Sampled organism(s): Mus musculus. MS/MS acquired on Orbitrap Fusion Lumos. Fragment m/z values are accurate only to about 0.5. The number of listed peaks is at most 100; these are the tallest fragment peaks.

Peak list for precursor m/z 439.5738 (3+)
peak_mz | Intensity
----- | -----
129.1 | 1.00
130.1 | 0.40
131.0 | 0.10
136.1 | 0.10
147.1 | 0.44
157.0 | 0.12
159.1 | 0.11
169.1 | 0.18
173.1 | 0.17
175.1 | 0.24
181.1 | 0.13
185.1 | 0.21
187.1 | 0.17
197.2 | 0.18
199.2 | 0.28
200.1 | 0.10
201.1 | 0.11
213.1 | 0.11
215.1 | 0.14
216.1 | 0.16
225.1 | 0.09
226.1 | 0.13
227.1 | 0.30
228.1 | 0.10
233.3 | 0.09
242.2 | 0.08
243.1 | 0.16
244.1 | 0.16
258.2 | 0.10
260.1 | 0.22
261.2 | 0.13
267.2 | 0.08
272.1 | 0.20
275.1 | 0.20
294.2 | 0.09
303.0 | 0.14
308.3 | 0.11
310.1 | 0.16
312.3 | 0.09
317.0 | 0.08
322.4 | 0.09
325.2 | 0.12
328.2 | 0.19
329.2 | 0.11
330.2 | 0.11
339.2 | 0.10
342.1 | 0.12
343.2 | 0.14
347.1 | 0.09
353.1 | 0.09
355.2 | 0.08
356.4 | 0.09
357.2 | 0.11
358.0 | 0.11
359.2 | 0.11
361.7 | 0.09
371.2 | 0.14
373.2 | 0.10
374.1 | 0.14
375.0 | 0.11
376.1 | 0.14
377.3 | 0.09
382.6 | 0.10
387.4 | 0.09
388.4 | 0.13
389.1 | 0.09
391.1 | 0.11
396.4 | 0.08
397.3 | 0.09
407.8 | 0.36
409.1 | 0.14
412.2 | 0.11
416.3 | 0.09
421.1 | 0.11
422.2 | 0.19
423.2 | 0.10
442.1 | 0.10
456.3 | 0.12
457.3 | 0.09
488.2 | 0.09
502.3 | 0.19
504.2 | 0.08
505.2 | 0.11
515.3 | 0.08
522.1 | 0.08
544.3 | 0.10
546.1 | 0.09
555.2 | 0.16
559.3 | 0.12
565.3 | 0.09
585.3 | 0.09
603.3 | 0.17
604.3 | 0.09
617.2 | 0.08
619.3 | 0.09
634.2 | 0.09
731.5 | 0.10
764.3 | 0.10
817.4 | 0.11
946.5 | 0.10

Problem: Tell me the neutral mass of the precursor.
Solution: Multiplying (m/z − 1.00728) by 3 gives a neutral mass of 1315.700 Da.

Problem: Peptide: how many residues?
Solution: A total of 12 residues.

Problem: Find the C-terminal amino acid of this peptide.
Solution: Lysine, K.

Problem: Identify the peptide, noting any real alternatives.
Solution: {"EGSPETLTNLKK": 0.90, "[+42.0106]-EALTKGIETGGAK": 0.05}

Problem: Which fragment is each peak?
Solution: y1 +K = 147.1, y2 +K = 275.1, y4 +NL = 502.3, y5 +T = 603.3, y7 +TL = 817.4, y8 +E = 946.5, b8++ = 407.8, y1-H2O = 129.1, y2-NH3 = 258.2, b4-H2O = 353.1

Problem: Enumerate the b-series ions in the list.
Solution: b8.